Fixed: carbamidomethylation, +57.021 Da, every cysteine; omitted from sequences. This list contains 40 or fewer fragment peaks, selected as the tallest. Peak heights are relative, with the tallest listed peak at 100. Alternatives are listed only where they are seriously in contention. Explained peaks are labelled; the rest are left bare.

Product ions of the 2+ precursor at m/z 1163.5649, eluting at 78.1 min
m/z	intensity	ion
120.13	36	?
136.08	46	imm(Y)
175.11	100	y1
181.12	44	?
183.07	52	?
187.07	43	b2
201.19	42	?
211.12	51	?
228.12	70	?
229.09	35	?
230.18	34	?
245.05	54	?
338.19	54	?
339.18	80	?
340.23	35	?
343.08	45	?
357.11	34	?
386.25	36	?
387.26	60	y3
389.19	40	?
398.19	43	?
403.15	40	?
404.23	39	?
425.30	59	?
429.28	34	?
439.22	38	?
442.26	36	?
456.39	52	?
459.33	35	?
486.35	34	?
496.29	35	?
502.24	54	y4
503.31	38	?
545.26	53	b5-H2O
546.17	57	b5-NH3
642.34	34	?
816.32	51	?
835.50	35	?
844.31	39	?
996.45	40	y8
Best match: EGVYNANLLTSPASDEYDLVR (probable, 90%)
Mods: none | Elemental formula: C101H156N26O37 | Precursor mass error: +1.2 ppm | Intensity explained: 25% | Backbone bonds with an ion: 5 of 20 | Precursor neutral mass: 2325.115 Da

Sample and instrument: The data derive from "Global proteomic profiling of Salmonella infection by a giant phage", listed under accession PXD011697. The sample is from Salmonella phage SPN3US. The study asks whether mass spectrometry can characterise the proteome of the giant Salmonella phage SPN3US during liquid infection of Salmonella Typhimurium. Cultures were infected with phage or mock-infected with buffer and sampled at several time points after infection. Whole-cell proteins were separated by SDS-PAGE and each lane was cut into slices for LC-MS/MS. Sample details: material: cells; medium: M9CA medium with glucose. The digestion used trypsin. The measurements were made on Orbitrap Fusion Lumos. Expect fragment mass errors of up to 0.5 m/z.